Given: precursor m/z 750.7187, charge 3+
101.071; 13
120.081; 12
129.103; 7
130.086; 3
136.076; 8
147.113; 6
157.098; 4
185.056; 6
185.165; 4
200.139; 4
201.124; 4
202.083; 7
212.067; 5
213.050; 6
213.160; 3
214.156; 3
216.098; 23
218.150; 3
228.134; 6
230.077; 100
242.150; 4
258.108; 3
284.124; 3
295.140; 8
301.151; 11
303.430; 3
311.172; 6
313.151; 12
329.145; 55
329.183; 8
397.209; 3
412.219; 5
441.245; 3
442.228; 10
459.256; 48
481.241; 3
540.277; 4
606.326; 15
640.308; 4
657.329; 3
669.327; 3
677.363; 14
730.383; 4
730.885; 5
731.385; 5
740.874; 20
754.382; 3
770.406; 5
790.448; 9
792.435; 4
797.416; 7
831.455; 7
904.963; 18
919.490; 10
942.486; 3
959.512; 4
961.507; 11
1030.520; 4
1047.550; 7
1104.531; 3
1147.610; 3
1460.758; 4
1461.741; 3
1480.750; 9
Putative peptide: unknown

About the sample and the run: Digestion: trypsin. The technique used to fragment the peptides was HCD.